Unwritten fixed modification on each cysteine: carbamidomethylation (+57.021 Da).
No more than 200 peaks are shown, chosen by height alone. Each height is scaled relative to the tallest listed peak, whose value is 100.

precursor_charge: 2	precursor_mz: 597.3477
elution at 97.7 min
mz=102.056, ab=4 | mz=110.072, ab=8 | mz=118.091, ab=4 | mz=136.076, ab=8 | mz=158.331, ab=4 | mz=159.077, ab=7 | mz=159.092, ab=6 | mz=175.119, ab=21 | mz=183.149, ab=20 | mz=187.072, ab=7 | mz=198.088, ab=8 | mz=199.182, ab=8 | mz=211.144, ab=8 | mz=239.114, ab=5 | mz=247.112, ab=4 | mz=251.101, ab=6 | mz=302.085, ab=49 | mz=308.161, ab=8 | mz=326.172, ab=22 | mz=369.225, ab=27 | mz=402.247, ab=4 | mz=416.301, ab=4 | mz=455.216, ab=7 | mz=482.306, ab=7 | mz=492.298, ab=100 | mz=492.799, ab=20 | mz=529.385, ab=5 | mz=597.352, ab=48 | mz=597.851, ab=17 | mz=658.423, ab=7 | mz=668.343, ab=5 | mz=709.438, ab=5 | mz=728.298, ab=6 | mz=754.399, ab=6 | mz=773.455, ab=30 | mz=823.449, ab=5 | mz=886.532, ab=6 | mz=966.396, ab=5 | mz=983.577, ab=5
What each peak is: 102.056 [imm. E], 175.119 [y1], 183.149 [internal PL-CO], 211.144 [internal PL], 308.161 [b3], 326.172 [internal PLD], 416.301 [y3], 455.216 [internal PLDE], 492.298 [y8 2+], 492.799 [y8 2+ isotope], 529.385 [y4], 597.352 [precursor 2+], 597.851 [precursor 2+ isotope], 658.423 [y5], 773.455 [y6], 886.532 [y7], 983.577 [y8]
Best match: (pyro)-QVPLDELLKR
Confidence: 99%
Modifications: cyclisation to pyroglutamate on the N-terminus; Calculated monoisotopic mass: 1192.6816 Da; Explained intensity: 63%; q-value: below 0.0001; Neutral mass: 1192.681 Da; Order not shown by the fragments: Q1-V2, L8-K9

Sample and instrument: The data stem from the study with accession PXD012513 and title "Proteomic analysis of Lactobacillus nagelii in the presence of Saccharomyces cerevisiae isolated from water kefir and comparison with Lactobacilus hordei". Conditions of this sample: organism: Liquorilactobacillus hordei; strain: TMW 1.1822; material: whole culture cells; treatment: none (single culture); time: 10 hour; medium: water kefir medium. Proteins were proteolysed with trypsin. Which instrument and fragmentation? Q Exactive HF and HCD.